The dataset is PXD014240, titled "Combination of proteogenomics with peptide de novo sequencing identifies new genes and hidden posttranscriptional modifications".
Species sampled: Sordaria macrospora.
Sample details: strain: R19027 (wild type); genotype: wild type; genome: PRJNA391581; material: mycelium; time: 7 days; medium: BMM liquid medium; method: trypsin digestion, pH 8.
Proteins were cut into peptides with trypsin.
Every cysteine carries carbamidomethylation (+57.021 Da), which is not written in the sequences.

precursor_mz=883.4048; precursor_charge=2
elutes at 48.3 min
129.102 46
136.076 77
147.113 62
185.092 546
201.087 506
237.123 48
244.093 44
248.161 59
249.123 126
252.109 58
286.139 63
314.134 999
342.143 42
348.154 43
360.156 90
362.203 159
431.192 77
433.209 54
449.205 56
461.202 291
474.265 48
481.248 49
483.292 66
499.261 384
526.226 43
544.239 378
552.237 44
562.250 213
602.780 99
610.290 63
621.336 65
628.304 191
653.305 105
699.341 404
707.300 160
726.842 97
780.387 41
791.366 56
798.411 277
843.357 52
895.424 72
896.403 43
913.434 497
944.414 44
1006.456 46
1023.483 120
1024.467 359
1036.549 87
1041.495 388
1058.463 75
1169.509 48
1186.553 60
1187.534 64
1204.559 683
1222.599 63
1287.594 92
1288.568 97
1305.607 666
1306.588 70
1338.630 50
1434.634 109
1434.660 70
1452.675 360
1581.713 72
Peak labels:
| m/z | ion |
|---|---|
| 314.134 | b3 |
| 1204.559 | y10 |
| 1305.607 | y11 |
| 185.092 | b2 |
| 201.087 | internal-AE |
| 913.434 | y8 |
| 699.341 | y6 |
| 1041.495 | y9 |
| 499.261 | y4 |
| 544.239 | b5-H2O |
| 1452.675 | y12 |
| 1024.467 | y9-NH3 |
| 461.202 | b4 |
| 798.411 | y7 |
| 562.250 | b5 |
| 628.304 | y5 |
| 707.300 | b6-H2O |
| 362.203 | y3 |
| 249.123 | internal-FT |
| 1023.483 | y9-H2O |
| 653.305 | y11(2+) |
| 602.780 | y10(2+) |
| 1288.568 | y11-NH3 |
| 726.842 | y12(2+) |
| 1287.594 | y11-H2O |
| 136.076 | imm(Y) |
| 895.424 | y8-H2O |
| 1581.713 | y13 |
| 1434.660 | y12-H2O |
| 1187.534 | y10-NH3 |
| 286.139 | a3 |
| 610.290 | y5-H2O |
| 147.113 | y1 |
| 1186.553 | y10-H2O |
| 248.161 | y2 |
| 252.109 | internal-HN |
| 791.366 | y13(2+) |
| 449.205 | internal-AEFT |
| 433.209 | a4 |
| 481.248 | y4-H2O |
| 129.102 | y1-H2O |
| 244.093 | internal-QD |
| 896.403 | y8-NH3 |
| 348.154 | internal-AEF |
Putative IDs:
- (+42.01)-AAEFTYQDVAEHNTK 99%
Formula: C77H112N20O28
Error: -0.3 ppm
Bonds covered: 13 of 14
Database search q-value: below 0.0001
Protein: Cytochrome b5 heme-binding domain-containing protein (SMACR_06333, A0A8S9A207)
Location: 2-16
Species: Sordaria macrospora
Precursor neutral mass: 1764.795 Da
Stretches of unproven order: A1-A2